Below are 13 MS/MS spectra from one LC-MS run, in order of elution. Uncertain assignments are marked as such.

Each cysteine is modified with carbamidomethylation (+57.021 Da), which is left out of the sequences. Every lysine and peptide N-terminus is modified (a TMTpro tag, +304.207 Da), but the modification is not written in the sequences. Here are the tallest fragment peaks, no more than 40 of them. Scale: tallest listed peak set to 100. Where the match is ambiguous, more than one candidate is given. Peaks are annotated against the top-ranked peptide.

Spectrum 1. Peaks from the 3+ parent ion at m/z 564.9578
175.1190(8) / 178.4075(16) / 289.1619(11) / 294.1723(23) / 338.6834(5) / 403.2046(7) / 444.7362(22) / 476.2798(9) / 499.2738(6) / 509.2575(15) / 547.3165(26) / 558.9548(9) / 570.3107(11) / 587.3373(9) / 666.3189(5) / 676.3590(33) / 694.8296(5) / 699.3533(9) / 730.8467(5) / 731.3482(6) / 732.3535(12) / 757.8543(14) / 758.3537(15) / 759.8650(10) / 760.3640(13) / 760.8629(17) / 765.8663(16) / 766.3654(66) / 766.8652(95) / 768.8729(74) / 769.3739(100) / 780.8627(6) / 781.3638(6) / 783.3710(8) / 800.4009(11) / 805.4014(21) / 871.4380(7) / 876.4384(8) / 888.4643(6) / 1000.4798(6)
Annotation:
  175.1190 y1+
  289.1619 y3+
  294.1723 y6++
  444.7362 y9++
  476.2798 b3+
  499.2738 y5-NH3+
  509.2575 y10++
  547.3165 b4+
  558.9548 parent-H2O+++
  570.3107 y6-NH3+
  587.3373 y6+
  666.3189 y14++
  676.3590 b5+
  699.3533 y7-NH3+
  800.4009 y8-NH3+
  805.4014 b6+
  871.4380 y9-NH3+
  876.4384 b7+
  888.4643 y9+
  1000.4798 y10-NH3+
Interpretation: GGGAEEATEAGR(me)GGR (prob. 0.85)
Calculated monoisotopic mass: 1691.8512 Da; Error: +0.2 ppm; Backbone bonds with an ion: 9 of 14

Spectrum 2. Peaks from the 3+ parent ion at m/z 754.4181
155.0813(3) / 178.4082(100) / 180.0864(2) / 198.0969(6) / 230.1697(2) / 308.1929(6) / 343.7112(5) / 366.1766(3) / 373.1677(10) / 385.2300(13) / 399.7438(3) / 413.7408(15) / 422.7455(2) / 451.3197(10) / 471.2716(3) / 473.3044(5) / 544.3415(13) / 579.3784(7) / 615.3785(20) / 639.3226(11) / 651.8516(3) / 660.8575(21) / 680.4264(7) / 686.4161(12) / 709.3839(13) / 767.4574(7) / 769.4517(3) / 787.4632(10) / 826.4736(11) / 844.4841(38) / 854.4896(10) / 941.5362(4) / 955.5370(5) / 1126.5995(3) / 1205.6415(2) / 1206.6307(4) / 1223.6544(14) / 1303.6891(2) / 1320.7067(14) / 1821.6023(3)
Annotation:
  155.0813 int GP
  366.1766 int PPGN
  451.3197 y1+
  473.3044 b2+
  544.3415 b3+
  579.3784 y2+
  615.3785 b4+
  651.8516 y10-H2O++
  660.8575 y10++
  680.4264 y3+
  686.4161 b5+
  709.3839 y11++
  767.4574 y4+
  769.4517 b6-H2O+
  787.4632 b6+
  826.4736 b7-H2O+
  844.4841 b7+
  854.4896 y5+
  941.5362 b8+
  955.5370 y6+
  1126.5995 y8+
  1205.6415 y9-H2O+
  1206.6307 y9-NH3+
  1223.6544 y9+
  1303.6891 y10-NH3+
  1320.7067 y10+
Interpretation: PAAAATGPPPGNTSSTQK (prob. 0.99)
Calculated monoisotopic mass: 2260.2309 Da; Error: +0.7 ppm; Backbone bonds with an ion: 15 of 17

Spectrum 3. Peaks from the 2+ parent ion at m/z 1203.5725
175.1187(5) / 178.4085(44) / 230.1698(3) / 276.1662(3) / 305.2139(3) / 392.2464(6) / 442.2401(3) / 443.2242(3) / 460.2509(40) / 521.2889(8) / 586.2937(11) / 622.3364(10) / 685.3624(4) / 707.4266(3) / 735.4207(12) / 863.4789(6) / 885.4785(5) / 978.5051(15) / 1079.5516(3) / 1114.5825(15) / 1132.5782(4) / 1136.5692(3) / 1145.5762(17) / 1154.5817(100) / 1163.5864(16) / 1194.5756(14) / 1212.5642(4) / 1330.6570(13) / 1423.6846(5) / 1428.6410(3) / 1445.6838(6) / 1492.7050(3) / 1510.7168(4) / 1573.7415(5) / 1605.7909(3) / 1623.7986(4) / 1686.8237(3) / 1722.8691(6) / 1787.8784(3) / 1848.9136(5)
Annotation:
  175.1187 y1+
  276.1662 y2+
  305.2139 whole tag
  392.2464 b1+
  442.2401 y4-H2O+
  443.2242 y4-NH3+
  460.2509 y4+
  521.2889 b2+
  586.2937 y6-H3PO4+
  622.3364 b3+
  685.3624 y7-H3PO4+
  707.4266 a4+
  735.4207 b4+
  863.4789 b5+
  885.4785 y9-H3PO4+
  978.5051 b6+
  1079.5516 b7+
  1114.5825 y11-H3PO4+
  1154.5817 parent-H3PO4++
  1194.5756 b8+
  1212.5642 y11+
  1330.6570 y13-H3PO4+
  1423.6846 b10+
  1428.6410 y13+
  1445.6838 y14-H3PO4+
  1492.7050 b11-H2O+
  1510.7168 b11+
  1573.7415 y15-H3PO4+
  1605.7909 b12-H2O+
  1623.7986 b12+
  1686.8237 y16-H3PO4+
  1722.8691 b13+
  1787.8784 y17-H3PO4+
  1848.9136 b15-H3PO4+
Interpretation: SETIQDTDTQSLVGS(ph)PSTR (prob. 0.99)
Calculated monoisotopic mass: 2405.1284 Da; Error: +0.9 ppm; Backbone bonds with an ion: 15 of 18

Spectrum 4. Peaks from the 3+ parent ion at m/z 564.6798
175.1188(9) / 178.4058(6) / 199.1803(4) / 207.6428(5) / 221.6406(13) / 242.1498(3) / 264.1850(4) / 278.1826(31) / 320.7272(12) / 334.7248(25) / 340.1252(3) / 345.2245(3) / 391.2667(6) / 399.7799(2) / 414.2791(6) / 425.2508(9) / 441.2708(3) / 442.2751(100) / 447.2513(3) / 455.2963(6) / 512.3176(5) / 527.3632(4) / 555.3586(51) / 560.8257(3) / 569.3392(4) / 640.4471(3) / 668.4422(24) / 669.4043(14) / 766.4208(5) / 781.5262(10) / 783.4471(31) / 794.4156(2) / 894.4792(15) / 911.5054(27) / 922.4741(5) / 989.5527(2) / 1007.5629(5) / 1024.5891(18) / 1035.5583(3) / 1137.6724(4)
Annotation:
  175.1188 y1+
  221.6406 b1++
  242.1498 int LQ
  278.1826 b2++
  334.7248 b3++
  345.2245 y3+
  391.2667 b4++
  414.2791 a1+
  425.2508 y4-NH3+
  442.2751 b1+
  455.2963 b5++
  512.3176 b6++
  527.3632 a2+
  555.3586 b2+
  560.8257 b7-NH3++
  569.3392 b7++
  640.4471 a3+
  668.4422 b3+
  669.4043 y6+
  766.4208 y7-NH3+
  781.5262 b4+
  783.4471 y7+
  894.4792 y8-NH3+
  911.5054 y8+
  1007.5629 y9-NH3+
  1024.5891 y9+
  1137.6724 b7+
Interpretation: HLLLQNNLPAVR (prob. 0.99)
Calculated monoisotopic mass: 1691.0167 Da; Error: +0.5 ppm; Backbone bonds with an ion: 9 of 11; Cleavage: one end was not made by the enzyme

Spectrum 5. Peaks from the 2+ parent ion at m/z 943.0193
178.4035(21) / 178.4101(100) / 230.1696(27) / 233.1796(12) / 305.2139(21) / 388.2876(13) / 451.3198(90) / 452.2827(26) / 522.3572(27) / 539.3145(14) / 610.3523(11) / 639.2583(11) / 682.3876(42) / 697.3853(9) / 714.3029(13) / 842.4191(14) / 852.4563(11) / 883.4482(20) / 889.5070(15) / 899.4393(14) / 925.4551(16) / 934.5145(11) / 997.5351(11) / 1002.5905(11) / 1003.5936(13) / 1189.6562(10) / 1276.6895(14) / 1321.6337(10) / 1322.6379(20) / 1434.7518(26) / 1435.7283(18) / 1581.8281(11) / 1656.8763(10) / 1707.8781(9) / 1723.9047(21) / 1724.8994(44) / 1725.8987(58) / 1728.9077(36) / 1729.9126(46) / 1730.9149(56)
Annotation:
  305.2139 whole tag
  451.3198 y1+
  452.2827 b1+
  539.3145 b2+
  610.3523 b3+
  697.3853 b4+
  883.4482 b6+
  889.5070 y6+
  934.5145 parent-NH3++
  1002.5905 y7+
  1003.5936 y7+ isotope
  1321.6337 b11+
Interpretation: FSASGELGN(-nh3)GNIK (prob. 0.35); FSASGELGNGN(-nh3)IK (prob. 0.35)

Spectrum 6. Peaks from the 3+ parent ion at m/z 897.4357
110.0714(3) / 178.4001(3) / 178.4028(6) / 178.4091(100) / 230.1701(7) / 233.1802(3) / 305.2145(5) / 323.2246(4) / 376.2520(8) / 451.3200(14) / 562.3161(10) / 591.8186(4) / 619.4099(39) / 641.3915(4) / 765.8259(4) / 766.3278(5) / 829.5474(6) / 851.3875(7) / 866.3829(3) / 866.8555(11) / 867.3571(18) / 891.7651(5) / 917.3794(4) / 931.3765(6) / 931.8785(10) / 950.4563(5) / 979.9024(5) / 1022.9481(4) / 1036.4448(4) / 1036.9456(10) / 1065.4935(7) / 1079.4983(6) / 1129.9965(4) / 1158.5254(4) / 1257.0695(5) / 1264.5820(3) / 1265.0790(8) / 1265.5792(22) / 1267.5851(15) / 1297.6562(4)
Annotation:
  305.2145 whole tag
  376.2520 b1+
  451.3200 y1+
  562.3161 b3+
  591.8186 y8++
  619.4099 y3+
  829.5474 y5+
  851.3875 b5+
  891.7651 parent-NH3+++
  950.4563 b6+
  1079.4983 b7+
  1297.6562 y9+
Interpretation: AADCEVEQWDSDEPIPAK + a sodium ion in place of a proton (+21.982 Da) (site open) (prob. 0.90)

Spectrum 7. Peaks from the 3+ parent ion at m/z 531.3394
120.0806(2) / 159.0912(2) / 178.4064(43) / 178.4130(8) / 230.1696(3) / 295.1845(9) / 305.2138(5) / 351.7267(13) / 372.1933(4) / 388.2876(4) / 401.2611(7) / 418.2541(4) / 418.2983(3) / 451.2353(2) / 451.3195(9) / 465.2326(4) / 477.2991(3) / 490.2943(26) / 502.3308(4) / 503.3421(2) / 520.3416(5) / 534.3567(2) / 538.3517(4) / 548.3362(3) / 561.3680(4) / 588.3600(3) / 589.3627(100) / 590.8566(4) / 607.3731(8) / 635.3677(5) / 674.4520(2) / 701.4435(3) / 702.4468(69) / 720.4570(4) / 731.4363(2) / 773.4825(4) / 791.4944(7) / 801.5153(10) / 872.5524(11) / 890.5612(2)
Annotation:
  295.1845 y3-H2O++
  305.2138 whole tag
  351.7267 y4-H2O++
  451.3195 y1+
  490.2943 b2+
  502.3308 y7++
  520.3416 y2-H2O+
  538.3517 y2+
  561.3680 a3+
  589.3627 b3+
  607.3731 y3+
  674.4520 a4+
  702.4468 b4+
  720.4570 y4+
  773.4825 y5-H2O+
  791.4944 y5+
  801.5153 b5+
  872.5524 b6+
  890.5612 y6+
Interpretation: NAVIVALS(-h2o)SK (prob. 0.60); NAVIVALSS(-h2o)K (prob. 0.30)

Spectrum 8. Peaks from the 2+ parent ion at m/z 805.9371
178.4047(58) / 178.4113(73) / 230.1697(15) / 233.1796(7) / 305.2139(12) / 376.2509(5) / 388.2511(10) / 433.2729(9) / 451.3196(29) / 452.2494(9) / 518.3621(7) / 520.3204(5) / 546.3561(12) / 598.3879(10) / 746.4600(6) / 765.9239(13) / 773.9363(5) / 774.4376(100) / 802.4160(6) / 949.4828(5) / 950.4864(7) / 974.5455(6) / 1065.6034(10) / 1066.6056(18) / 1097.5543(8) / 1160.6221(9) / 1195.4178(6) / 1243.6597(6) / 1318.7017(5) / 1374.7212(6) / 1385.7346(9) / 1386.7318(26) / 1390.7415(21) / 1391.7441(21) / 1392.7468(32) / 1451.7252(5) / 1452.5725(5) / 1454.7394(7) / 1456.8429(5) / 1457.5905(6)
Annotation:
  305.2139 whole tag
  451.3196 y1+
  452.2494 b1+
  598.3879 y2+
  773.9363 parent-CH4SO++
  802.4160 b4-CH4SO+
  949.4828 b5-CH4SO+
Interpretation: M(ox)WNNFFK (prob. 0.50)

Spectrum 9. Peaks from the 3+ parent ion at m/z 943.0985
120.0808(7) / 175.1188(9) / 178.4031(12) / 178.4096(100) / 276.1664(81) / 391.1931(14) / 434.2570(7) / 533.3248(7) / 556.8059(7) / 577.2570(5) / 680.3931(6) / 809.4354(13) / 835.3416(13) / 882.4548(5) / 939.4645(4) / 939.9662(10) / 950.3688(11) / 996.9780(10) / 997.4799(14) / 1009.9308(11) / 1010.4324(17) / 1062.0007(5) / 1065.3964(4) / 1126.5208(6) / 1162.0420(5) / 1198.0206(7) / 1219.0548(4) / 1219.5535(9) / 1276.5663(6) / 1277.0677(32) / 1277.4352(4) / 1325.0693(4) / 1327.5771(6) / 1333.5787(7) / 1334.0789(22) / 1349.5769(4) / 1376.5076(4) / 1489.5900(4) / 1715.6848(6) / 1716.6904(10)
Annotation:
  120.0808 Imm-F
  175.1188 y1+
  276.1664 y2+
  391.1931 y3+
  434.2570 b1+
  533.3248 b2+
  556.8059 b6++
  577.2570 y5+
  680.3931 b3+
  809.4354 b4+
  835.3416 y7+
  939.4645 b13++
  950.3688 y8+
  996.9780 b14++
  997.4799 b14++ isotope
  1009.9308 y17++
  1010.4324 y17++ isotope
  1065.3964 y9+
  1219.0548 b18++
  1219.5535 b18++ isotope
  1276.5663 b19++
  1277.4352 y11+
  1376.5076 y12+
  1489.5900 y13+
  1715.6848 y15+
  1716.6904 y15+ isotope
Interpretation: EVFEFRPELVN(-nh3)DDDEEADDTR (prob. 0.70)

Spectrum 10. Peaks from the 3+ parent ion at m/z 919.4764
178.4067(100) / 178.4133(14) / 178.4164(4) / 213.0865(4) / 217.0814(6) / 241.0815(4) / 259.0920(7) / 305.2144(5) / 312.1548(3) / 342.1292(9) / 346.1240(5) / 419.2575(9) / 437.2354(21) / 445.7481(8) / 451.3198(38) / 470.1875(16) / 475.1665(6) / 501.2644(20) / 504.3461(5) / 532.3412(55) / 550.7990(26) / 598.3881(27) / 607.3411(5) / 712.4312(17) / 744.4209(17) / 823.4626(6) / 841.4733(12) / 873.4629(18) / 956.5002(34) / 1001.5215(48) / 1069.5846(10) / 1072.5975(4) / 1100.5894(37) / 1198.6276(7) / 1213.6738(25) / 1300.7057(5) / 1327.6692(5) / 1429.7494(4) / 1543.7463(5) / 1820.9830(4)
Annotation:
  213.0865 int PD
  217.0814 int SE
  241.0815 int EE-H2O
  259.0920 int EE
  305.2144 whole tag
  342.1292 int PDE
  346.1240 int SEE
  419.2575 b1+
  451.3198 y1+
  470.1875 int PDEQ
  475.1665 int SEEE
  504.3461 a2+
  532.3412 b2+
  598.3881 y2+
  712.4312 y3+
  744.4209 b4+
  823.4626 y4-H2O+
  841.4733 y4+
  873.4629 b5+
  956.5002 y5+
  1001.5215 b6+
  1069.5846 y6+
  1072.5975 a7+
  1100.5894 b7+
  1198.6276 y7+
  1213.6738 b8+
  1300.7057 b9+
  1327.6692 y8+
  1429.7494 b10+
  1543.7463 y10+
Interpretation: NLPDEQVLSEEEIDENFK (prob. 0.99)
Calculated monoisotopic mass: 2755.4049 Da; Error: +0.9 ppm; Backbone bonds with an ion: 16 of 17; Cleavage: one end was not made by the enzyme

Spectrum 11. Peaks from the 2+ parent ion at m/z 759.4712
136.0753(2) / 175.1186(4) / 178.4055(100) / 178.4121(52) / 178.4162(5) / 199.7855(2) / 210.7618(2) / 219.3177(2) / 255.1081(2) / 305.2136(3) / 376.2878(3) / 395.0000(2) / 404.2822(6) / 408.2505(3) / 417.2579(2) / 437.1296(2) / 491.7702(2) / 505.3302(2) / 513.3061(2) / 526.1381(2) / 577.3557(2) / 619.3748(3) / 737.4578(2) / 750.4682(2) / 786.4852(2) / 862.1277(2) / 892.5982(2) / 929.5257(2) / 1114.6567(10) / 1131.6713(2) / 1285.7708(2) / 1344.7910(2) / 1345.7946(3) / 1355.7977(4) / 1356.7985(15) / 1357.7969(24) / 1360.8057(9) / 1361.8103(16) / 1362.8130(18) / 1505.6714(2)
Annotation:
  175.1186 y1+
  305.2136 whole tag
  376.2878 a1+
  404.2822 b1+
  505.3302 b2+
  619.3748 b3+
  750.4682 parent-H2O++
  786.4852 y7+
  1114.6567 y10+
  1131.6713 b8+
Interpretation: VTNITLANVIR (prob. 0.85)
Calculated monoisotopic mass: 1516.9262 Da; Error: +1.1 ppm; Backbone bonds with an ion: 6 of 10; Cleavage: one end was not made by the enzyme

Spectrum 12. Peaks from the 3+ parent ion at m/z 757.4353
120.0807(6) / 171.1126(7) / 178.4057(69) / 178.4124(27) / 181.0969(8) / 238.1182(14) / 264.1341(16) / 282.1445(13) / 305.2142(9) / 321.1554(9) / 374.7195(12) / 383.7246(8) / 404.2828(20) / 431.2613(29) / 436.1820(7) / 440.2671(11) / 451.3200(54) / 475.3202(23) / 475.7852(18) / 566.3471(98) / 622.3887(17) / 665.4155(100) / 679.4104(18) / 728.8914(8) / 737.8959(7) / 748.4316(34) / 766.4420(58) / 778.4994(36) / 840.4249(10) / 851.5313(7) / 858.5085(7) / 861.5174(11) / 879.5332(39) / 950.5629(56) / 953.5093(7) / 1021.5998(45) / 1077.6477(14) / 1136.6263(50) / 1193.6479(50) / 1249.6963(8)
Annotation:
  120.0807 Imm-F
  305.2142 whole tag
  404.2828 b1+
  451.3200 y1+
  475.3202 b2+
  566.3471 y2+
  622.3887 b3+
  665.4155 y3+
  679.4104 b4+
  748.4316 b5-H2O+
  766.4420 b5+
  778.4994 y4+
  851.5313 a6+
  861.5174 b6-H2O+
  879.5332 b6+
  950.5629 b7+
  1021.5998 b8+
  1077.6477 y7+
  1136.6263 b9+
  1193.6479 b10+
  1249.6963 y9+
Interpretation: VAFGSLAAN(deam)GPTTLVDK (prob. 0.99)
Calculated monoisotopic mass: 2269.2815 Da; Error: +1.1 ppm; Backbone bonds with an ion: 14 of 16

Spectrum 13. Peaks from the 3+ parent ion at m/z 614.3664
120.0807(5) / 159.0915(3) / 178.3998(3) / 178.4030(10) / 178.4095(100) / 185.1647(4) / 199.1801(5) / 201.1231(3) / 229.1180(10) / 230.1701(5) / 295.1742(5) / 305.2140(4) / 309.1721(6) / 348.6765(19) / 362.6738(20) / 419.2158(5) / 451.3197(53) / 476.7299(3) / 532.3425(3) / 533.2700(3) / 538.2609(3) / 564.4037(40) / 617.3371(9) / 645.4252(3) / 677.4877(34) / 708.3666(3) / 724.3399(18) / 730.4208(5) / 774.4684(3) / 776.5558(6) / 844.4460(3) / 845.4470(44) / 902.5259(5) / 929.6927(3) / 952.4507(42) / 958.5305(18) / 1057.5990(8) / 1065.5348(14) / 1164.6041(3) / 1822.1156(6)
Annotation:
  159.0915 Imm-W
  305.2140 whole tag
  451.3197 y1+
  564.4037 y2+
  677.4877 y3+
  724.3399 b3+
  776.5558 y4+
  952.4507 b5+
  1065.5348 b6+
  1164.6041 b7+
Interpretation: CGW(ox)LDLVLLK (prob. 0.45)

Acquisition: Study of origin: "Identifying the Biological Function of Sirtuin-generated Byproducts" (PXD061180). Sample from Homo sapiens. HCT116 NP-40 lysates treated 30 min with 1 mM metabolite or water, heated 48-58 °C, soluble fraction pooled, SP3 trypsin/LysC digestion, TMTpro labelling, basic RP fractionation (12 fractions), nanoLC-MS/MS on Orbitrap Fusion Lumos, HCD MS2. Sample details: strain: HCT116; material: cell lysate; extract: soluble fraction after 48-58 °C heat gradient; multiplexed treatments: water control, O-acetyl-ADP-ribose, ADP-ribose, nicotinamide, NAD, AMP (1 mM each). Digested with trypsin. Instrument = Orbitrap Fusion Lumos; fragmentation = HCD.